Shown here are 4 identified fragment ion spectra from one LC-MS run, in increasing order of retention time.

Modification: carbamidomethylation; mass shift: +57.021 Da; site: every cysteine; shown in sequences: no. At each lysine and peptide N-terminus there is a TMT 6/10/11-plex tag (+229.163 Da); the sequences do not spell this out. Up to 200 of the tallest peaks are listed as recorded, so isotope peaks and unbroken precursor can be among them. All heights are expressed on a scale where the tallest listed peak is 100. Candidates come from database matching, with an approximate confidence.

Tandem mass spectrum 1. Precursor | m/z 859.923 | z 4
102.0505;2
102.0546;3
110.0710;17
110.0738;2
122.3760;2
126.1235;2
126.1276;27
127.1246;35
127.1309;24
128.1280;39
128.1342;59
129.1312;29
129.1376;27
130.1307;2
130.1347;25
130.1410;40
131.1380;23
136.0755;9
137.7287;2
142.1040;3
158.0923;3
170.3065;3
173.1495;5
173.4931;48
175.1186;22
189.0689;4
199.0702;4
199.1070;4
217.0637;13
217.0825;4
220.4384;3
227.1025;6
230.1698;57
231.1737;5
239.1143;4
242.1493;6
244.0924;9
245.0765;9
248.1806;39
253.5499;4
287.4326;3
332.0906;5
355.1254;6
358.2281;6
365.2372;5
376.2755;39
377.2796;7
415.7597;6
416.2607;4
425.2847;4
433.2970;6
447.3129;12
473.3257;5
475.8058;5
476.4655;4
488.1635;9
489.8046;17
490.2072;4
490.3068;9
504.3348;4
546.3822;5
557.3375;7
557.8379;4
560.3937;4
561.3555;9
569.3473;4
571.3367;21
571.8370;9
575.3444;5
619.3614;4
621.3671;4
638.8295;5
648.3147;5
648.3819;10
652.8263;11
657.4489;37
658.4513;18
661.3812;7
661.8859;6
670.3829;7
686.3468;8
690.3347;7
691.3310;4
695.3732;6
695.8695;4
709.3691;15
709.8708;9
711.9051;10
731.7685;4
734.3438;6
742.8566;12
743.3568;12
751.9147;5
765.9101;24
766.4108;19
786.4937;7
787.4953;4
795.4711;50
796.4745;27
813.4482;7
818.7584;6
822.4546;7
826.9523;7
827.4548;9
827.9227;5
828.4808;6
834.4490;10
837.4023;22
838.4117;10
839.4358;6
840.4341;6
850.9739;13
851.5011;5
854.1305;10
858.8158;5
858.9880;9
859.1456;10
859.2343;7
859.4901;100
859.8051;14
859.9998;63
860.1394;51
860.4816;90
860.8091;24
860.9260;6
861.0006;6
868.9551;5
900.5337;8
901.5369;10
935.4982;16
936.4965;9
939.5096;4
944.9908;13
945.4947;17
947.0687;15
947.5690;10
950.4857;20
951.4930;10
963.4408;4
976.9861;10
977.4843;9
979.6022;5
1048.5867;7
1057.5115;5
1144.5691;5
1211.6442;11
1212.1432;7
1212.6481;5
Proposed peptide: YKVEYPTM[Oxidation]YSTDPENGHLFNCIQR
Conf.: good, 90%
Alternatives: n/a
What each peak is: reporter ion (128.1342); intact tag (230.1698); reporter ion (130.1410); reporter ion (128.1280); reporter ion (127.1246); reporter ion (129.1312); reporter ion (126.1276); reporter ion (129.1376); reporter ion (130.1347); reporter ion (127.1309); reporter ion (131.1380); y1 (175.1186); y6 (837.4023); b5^2 (571.3367); y7 (950.4857); b4^2 (489.8046); imm(H) (110.0710); y12^2 (742.8566); y12^2 isotope (743.3568); y6 isotope (838.4117); b12^2 (976.9861); y7 isotope (951.4930); b4^2 isotope (490.3068); imm(Y) (136.0755); b12^2 isotope (977.4843); b5^2 isotope (571.8370); b7-H2O^2 (661.3812); y5 (690.3347); b7^2 (670.3829); b7-H2O^2 isotope (661.8859); y12-NH3^2 (734.3438); y9 (1144.5691); intact tag isotope (231.1737); b10^2 (868.9551); a1 (365.2372); b3^2 (425.2847); y1-NH3 (158.0923); imm(E) (102.0546); reporter ion (126.1235); reporter ion (130.1307)

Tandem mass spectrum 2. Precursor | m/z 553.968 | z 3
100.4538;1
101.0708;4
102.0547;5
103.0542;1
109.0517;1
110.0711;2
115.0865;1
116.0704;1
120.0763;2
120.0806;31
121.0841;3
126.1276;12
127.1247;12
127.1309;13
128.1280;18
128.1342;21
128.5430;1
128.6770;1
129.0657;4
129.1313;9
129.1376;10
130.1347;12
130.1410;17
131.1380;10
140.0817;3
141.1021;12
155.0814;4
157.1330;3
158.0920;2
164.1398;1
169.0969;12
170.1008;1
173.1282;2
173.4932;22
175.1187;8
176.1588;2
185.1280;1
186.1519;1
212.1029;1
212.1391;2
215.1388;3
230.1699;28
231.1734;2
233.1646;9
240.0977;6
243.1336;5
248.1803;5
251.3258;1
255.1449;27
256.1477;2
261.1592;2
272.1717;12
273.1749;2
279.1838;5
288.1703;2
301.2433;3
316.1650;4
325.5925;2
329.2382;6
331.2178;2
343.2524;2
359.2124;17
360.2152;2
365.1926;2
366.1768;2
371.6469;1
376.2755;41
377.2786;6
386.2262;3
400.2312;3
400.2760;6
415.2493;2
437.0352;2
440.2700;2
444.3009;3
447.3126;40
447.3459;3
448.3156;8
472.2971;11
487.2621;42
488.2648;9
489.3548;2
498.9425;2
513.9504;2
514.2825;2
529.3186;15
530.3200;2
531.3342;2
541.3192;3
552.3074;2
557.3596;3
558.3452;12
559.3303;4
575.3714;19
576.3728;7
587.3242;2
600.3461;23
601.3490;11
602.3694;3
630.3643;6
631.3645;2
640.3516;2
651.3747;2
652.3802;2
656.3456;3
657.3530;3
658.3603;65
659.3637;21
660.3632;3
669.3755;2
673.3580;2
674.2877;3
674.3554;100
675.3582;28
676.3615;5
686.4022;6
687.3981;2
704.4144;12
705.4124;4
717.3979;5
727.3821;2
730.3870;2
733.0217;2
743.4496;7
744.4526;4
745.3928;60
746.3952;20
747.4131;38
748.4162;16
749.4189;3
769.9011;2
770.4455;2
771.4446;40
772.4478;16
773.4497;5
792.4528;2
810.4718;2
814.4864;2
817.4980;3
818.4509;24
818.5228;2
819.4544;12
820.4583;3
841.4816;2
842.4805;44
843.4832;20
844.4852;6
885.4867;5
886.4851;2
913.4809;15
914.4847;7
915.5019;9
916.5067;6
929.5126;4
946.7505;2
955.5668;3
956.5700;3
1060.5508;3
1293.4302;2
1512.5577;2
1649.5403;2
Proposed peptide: ELSDAPAFISQPR
Conf.: firm, 99%
Alternatives: n/a
What each peak is: b4 (674.3554); b5 (745.3928); y4 (487.2621); y6 (747.4131); imm(F) (120.0806); intact tag (230.1699); b4 isotope (675.3582); y2-NH3 (255.1449); y7 (818.4509); y5 (600.3461); reporter ion (128.1342); b5 isotope (746.3952); reporter ion (128.1280); b1 (359.2124); reporter ion (130.1410); y6 isotope (748.4162); b7 (913.4809); reporter ion (127.1309); y7 isotope (819.4544); y2 (272.1717); int. AP (169.0969); int. AP-CO (141.1021); reporter ion (130.1347); reporter ion (126.1276); reporter ion (127.1247); b2 (472.2971); y5 isotope (601.3490); reporter ion (129.1376); reporter ion (131.1380); int. FI-CO (233.1646); y8 (915.5019); reporter ion (129.1313); y4 isotope (488.2648); y1 (175.1187); b7 isotope (914.4847); y8 isotope (916.5067); a5 (717.3979); a7 (885.4867); imm(E) (102.0547); b4 2nd isotope (676.3615); int. PAF (316.1650); b3 (559.3303); imm(Q) (101.0708); b4-H2O (656.3456); b3-H2O (541.3192); y3 (400.2312); b8 (1060.5508); y7 2nd isotope (820.4583); y6 2nd isotope (749.4189); b4-H2O isotope (657.3530); imm(F) isotope (121.0841); a2 (444.3009); a1 (331.2178); a3 (531.3342); y2-NH3 isotope (256.1477); b5-H2O (727.3821); int. FI (261.1592); b1 isotope (360.2152); a7 isotope (886.4851); y6-NH3 (730.3870); y1-NH3 (158.0920); y2 isotope (273.1749); intact tag isotope (231.1734); int. AP isotope (170.1008)

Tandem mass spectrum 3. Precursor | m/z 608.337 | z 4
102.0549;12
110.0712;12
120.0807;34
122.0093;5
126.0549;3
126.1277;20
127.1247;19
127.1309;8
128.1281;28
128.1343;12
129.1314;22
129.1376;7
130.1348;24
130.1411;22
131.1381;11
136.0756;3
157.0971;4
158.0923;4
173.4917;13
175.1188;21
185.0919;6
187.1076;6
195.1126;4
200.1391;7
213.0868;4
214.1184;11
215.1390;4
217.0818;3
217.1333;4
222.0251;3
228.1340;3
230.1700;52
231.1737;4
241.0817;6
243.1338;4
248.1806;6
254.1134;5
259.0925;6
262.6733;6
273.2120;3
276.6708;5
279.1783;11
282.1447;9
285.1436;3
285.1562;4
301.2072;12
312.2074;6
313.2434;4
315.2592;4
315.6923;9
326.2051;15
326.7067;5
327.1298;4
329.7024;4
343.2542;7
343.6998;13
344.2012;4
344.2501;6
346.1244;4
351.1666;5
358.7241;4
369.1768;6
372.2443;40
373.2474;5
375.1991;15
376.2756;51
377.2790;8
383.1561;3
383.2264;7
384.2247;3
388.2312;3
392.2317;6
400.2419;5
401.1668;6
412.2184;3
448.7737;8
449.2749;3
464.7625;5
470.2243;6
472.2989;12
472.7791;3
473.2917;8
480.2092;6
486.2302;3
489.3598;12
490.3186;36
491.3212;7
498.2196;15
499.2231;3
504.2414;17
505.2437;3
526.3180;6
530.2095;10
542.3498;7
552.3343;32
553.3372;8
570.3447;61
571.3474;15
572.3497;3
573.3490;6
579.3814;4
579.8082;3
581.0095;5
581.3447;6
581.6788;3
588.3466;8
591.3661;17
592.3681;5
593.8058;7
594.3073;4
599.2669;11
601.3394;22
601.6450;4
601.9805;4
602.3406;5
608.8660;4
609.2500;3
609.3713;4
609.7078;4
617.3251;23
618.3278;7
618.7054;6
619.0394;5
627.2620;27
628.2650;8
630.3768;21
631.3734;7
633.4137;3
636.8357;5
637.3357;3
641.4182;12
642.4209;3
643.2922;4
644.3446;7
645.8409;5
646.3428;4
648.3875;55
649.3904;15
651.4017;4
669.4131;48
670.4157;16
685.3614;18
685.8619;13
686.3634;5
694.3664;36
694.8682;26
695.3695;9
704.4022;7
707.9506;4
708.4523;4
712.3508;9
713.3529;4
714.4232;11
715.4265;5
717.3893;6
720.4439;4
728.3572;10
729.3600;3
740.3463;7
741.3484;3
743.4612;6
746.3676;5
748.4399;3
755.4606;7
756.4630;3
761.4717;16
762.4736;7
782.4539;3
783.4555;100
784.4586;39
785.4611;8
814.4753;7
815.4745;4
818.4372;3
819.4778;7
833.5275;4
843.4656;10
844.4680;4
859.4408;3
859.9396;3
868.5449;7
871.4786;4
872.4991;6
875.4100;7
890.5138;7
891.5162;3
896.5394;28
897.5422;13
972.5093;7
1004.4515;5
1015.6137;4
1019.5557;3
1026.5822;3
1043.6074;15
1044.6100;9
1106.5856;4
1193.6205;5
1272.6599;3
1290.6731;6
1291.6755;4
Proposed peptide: AAPTVNLFPPSSEELGTNK
Conf.: firm, 99%
Alternatives: n/a
What each peak is: b6 (783.4555); b4 (570.3447); y4 (648.3875); intact tag (230.1700); y1 (376.2756); b5 (669.4131); b2 (372.2443); b6 isotope (784.4586); y11^2 (694.3664); y2 (490.3186); imm(F) (120.0807); b4-H2O (552.3343); reporter ion (128.1281); b7 (896.5394); int. PPSSEE (627.2620); y11^2 isotope (694.8682); reporter ion (130.1348); reporter ion (130.1411); reporter ion (129.1314); y4-H2O (630.3768); reporter ion (126.1277); reporter ion (127.1247); y11-H2O^2 (685.3614); y3 (591.3661); y5 (761.4717); b5 isotope (670.4157); b8 (1043.6074); b4 isotope (571.3474); int. PPSSE (498.2196); y4 isotope (649.3904); y11-H2O^2 isotope (685.8619); b7 isotope (897.5422); reporter ion (128.1343); imm(E) (102.0549); b1 (301.2072); a5 (641.4182); reporter ion (131.1381); int. VN (214.1184); int. PSSEE (530.2095); int. PPS (282.1447); y11^2 2nd isotope (695.3695); b8 isotope (1044.6100); y4-H2O^2 (315.6923); reporter ion (127.1309); y2-NH3 (473.2917); b6 2nd isotope (785.4611); y1 isotope (377.2790); int. PPSSEE isotope (628.2650); b4-H2O isotope (553.3372); int. NL-CO (200.1391); a7 (868.5449); reporter ion (129.1376); y2 isotope (491.3212); y5 isotope (762.4736); a4 (542.3498); y6 (890.5138); a6 (755.4606); y16-H2O^2 (972.5093); y6-H2O (872.4991); y10 (1290.6731); int. EE-H2O (241.0817); y5-H2O (743.4612); a2 (344.2501); int. PSSE (401.1668); int. PS (185.0919); int. PPSS (369.1768); int. EE (259.0925); y10-H2O^2 (636.8357); y3 isotope (592.3681); y11-H2O^2 2nd isotope (686.3634); b2 isotope (373.2474); y9 (1193.6205); y10^2 (645.8409); int. EL-CO (215.1390); y10^2 isotope (646.3428); b5-H2O (651.4017); y8 (1106.5856); a8 (1015.6137); int. SEE (346.1244); y10 isotope (1291.6755); intact tag isotope (231.1737); int. PSSEEL (643.2922); int. EL (243.1338); int. PP (195.1126); int. PS-CO (157.0971); a5 isotope (642.4209); int. PPSSE isotope (499.2231); y6 isotope (891.5162); int. SE (217.0818); int. PTVN (412.2184); y10-H2O^2 isotope (637.3357); a6 isotope (756.4630); y7 (1019.5557); a1 (273.2120); y10-H2O (1272.6599); b4 2nd isotope (572.3497); int. NL (228.1340); b8-NH3 (1026.5822)

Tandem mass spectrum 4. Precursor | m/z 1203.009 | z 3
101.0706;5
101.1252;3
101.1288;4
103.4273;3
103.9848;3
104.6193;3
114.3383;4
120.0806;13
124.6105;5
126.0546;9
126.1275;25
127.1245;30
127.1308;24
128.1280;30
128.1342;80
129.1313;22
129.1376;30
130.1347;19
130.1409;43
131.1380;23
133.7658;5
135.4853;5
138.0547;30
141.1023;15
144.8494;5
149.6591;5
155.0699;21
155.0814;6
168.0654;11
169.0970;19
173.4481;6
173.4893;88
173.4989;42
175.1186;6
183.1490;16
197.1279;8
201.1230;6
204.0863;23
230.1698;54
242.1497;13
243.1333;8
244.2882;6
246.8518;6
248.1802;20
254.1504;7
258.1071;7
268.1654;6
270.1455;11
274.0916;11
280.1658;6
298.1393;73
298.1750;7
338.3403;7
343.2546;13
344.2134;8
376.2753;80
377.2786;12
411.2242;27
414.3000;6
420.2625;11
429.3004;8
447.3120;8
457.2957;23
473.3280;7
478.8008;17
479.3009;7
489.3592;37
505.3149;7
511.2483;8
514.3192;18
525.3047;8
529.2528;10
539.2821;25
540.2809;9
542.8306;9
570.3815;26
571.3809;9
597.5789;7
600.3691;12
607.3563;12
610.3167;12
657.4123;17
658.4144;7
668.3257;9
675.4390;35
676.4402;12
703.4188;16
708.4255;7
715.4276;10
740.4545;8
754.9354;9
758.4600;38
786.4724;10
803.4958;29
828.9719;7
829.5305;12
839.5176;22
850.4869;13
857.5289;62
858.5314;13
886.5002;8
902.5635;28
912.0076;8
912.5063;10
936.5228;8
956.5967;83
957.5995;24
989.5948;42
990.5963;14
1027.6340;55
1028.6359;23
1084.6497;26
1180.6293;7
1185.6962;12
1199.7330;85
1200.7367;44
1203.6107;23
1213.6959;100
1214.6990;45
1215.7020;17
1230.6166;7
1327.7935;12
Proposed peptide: LNSLTVVAGEPAELQASIEGAQPISVQWLK
Conf.: firm, 98%
Alternatives: n/a
What each peak is: b10 (1213.6959); y8 (1199.7330); b7 (956.5967); y1 (376.2753); reporter ion (128.1342); int. EPA (298.1393); b6 (857.5289); b8 (1027.6340); intact tag (230.1698); b10 isotope (1214.6990); y8 isotope (1200.7367); reporter ion (130.1409); y6 (989.5948); b5 (758.4600); y2 (489.3592); y3 (675.4390); reporter ion (129.1376); reporter ion (127.1245); reporter ion (128.1280); y4 (803.4958); y5 (902.5635); int. PAEL (411.2242); b9 (1084.6497); int. PAELQ (539.2821); reporter ion (126.1275); b7 isotope (957.5995); reporter ion (127.1308); b2 (457.2957); reporter ion (131.1380); b8 isotope (1028.6359); b6-H2O (839.5176); reporter ion (129.1313); reporter ion (130.1347); int. PA (169.0970); b10 2nd isotope (1215.7020); b4 (657.4123); int. PA-CO (141.1023); y6 isotope (990.5963); int. LQ (242.1497); b6 isotope (858.5314); b1 (343.2546); int. PAELQA (610.3167); y8^2 (600.3691); y9 (1327.7935); y3 isotope (676.4402); y1 isotope (377.2786); a10 (1185.6962); a6 (829.5305); y4-NH3 (786.4724); int. PAELQ isotope (540.2809); int. PISVQ (525.3047); b5-H2O (740.4545); a2 (429.3004); int. EL (243.1333); b4 isotope (658.4144); int. AGE (258.1071); int. PIS (298.1750); int. SL (201.1230); int. PIS-H2O (280.1658); imm(Q) (101.0706)

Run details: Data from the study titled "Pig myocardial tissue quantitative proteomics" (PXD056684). The biological material was derived from Sus scrofa domesticus. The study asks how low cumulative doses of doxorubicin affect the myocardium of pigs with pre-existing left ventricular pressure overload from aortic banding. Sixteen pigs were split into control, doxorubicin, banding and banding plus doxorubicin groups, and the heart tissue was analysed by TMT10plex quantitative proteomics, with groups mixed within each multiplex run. Peptides were produced with trypsin as the protease. Peptides were fragmented with HCD and the spectra were recorded on Orbitrap Fusion.